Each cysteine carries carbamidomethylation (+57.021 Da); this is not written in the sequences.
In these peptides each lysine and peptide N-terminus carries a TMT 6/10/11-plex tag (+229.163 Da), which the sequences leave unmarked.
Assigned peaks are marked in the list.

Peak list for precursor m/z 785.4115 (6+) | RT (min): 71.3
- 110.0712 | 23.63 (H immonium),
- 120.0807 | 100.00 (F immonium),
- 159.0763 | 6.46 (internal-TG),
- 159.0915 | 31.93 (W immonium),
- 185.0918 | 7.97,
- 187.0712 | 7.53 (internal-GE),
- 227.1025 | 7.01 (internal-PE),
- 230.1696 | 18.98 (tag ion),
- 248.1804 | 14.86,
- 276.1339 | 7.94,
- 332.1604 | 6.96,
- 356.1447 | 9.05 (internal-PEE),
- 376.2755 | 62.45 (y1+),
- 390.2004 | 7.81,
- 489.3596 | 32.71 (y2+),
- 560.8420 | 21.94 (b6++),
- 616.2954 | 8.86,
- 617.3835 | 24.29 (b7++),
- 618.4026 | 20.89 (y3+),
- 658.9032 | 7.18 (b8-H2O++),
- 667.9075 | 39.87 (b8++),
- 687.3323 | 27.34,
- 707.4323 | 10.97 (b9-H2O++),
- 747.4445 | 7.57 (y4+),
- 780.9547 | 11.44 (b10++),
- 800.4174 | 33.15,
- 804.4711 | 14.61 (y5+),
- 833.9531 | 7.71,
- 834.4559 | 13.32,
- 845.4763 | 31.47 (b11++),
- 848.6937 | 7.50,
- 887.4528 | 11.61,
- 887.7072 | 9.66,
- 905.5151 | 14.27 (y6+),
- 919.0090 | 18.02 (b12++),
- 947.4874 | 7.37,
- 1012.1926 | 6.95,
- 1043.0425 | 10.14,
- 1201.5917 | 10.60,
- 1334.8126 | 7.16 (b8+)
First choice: FKETGVITPEEFVAAGDHLVHHCPTWQWATGEELK, probability 0.90
Modified residues: only the fixed ones; Theoretical neutral mass: 4706.4200 Da; Precursor mass error: +1.1 ppm; Bond coverage: 12 of 34; From protein: Ubiquitin-like-conjugating enzyme ATG3 (Atg3, Q9CPX6); Location: 28-62; Taxon: Mus musculus

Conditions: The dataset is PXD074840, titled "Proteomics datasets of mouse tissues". Species sampled: Mus musculus. Sample details: strain: C57BL/6N; sex: male and female mixed in TMT set. Peptides were produced with trypsin as the protease. For these measurements the instrument was Orbitrap Exploris 240 and fragmentation was done by HCD.